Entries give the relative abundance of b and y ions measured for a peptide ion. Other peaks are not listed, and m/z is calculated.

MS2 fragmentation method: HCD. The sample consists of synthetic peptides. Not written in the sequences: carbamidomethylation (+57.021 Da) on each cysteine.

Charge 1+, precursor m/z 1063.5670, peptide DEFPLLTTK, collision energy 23
(349.21, 26) <y3>
(392.15, 5) <b3>
(462.29, 28) <y4>
(489.20, 13) <b4>
(602.28, 21) <b5>
(672.43, 100) <y6>
(715.37, 49) <b6>
(816.41, 40) <b7>
(819.50, 46) <y7>
(917.46, 9) <b8>
(948.54, 28) <y8>

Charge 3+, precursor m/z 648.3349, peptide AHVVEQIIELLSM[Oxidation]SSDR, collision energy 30
(175.12, 36) <y1>
(209.10, 12) <b2>
(389.22, 12) <b7++>
(407.24, 12) <b4>
(445.76, 12) <b8++>
(464.21, 15) <y4>
(510.28, 15) <b9++>
(611.25, 17) <y5>
(664.34, 69) <b6>
(698.28, 98) <y6>
(777.43, 100) <b7>
(811.36, 38) <y7>
(890.51, 18) <b8>
(924.45, 13) <y8>
(1019.55, 62) <b9>
(1053.49, 33) <y9>

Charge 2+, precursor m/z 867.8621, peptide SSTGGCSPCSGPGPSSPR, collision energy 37
(175.07, 3) <b2>
(175.12, 5) <y1>
(272.17, 19) <y2>
(276.12, 1) <b3>
(333.14, 1) <b4>
(359.20, 11) <y3>
(390.16, 3) <b5>
(446.24, 3) <y4>
(501.23, 1) <y10++>
(543.29, 15) <y5>
(549.75, 13) <y11++>
(593.27, 2) <y12++>
(600.31, 6) <y6>
(637.22, 1) <b7>
(697.36, 34) <y7>
(754.38, 33) <y8>
(841.42, 28) <y9>
(1001.45, 13) <y10>
(1098.50, 100) <y11>
(1185.53, 35) <y12>
(1345.56, 9) <y13>
(1402.58, 7) <y14>
(1459.61, 7) <y15>
(1560.65, 1) <y16>

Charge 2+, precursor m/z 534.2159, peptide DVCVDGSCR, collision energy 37
(175.12, 13) <y1>
(215.10, 16) <b2>
(335.15, 4) <y2>
(375.13, 21) <b3>
(422.18, 5) <y3>
(427.17, 2) <y7++>
(479.20, 91) <y4>
(594.23, 100) <y5>
(693.30, 50) <y6>
(853.33, 56) <y7>

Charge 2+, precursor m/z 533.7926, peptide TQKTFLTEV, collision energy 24
(118.09, 60) <y1>
(230.11, 54) <b2>
(247.13, 36) <y2>
(348.18, 24) <y3>
(358.21, 9) <b3>
(410.73, 11) <b7++>
(475.25, 100) <b8++>
(719.41, 41) <b6>
(820.46, 72) <b7>
(837.47, 65) <y7>
(949.50, 85) <b8>

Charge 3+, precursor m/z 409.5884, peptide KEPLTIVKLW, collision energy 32
(205.10, 64) <y1>
(258.14, 70) <b2>
(318.18, 92) <y2>
(355.20, 69) <b3>
(446.28, 97) <y3>
(468.28, 100) <b4>
(545.34, 99) <y4>
(569.33, 60) <b5>

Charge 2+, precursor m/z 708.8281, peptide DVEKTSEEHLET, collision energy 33
(120.07, 2) <y1>
(215.10, 32) <b2>
(249.11, 4) <y2>
(344.15, 8) <b3>
(362.19, 5) <y3>
(459.71, 1) <b8++>
(472.24, 3) <b4>
(499.25, 12) <y4>
(528.24, 100) <b9++>
(537.26, 9) <y9++>
(573.29, 8) <b5>
(584.78, 21) <b10++>
(601.78, 6) <y10++>
(628.29, 5) <y5>
(649.30, 31) <b11++>
(651.31, 3) <y11++>
(660.32, 2) <b6>
(757.34, 2) <y6>
(789.36, 4) <b7>
(844.37, 10) <y7>
(918.41, 24) <b8>
(945.42, 18) <y8>
(1055.46, 13) <b9>
(1073.51, 8) <y9>
(1168.55, 2) <b10>
(1202.55, 6) <y10>

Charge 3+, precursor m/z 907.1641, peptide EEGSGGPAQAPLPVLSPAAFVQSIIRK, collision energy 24
(147.11, 1) <y1>
(259.09, 3) <b2>
(303.21, 2) <y2>
(316.11, 2) <b3>
(403.15, 4) <b4>
(416.30, 1) <y3>
(422.27, 1) <y7++>
(460.17, 3) <b5>
(495.81, 2) <y8++>
(517.19, 9) <b6>
(529.38, 1) <y4>
(531.33, 1) <y9++>
(614.24, 1) <b7>
(615.37, 17) <y11++>
(658.89, 11) <y12++>
(685.28, 6) <b8>
(715.43, 6) <y13++>
(744.47, 2) <y6>
(764.96, 1) <y14++>
(813.34, 12) <b9>
(813.49, 26) <y15++>
(870.03, 2) <y16++>
(884.37, 19) <b10>
(918.56, 100) <y17++>
(954.08, 57) <y18++>
(990.61, 2) <y8>
(1018.11, 13) <y19++>
(1053.63, 2) <y20++>
(1061.65, 1) <y9>
(1094.51, 6) <b12>
(1102.15, 19) <y21++>
(1130.66, 6) <y22++>
(1159.17, 6) <y23++>
(1202.69, 1) <y24++>
(1229.74, 7) <y11>
(1231.20, 2) <y25++>
(1290.63, 2) <b14>
(1316.77, 3) <y12>
(1403.72, 1) <b15>
(1429.85, 1) <y13>
(1490.75, 1) <b16>
(1625.97, 1) <y15>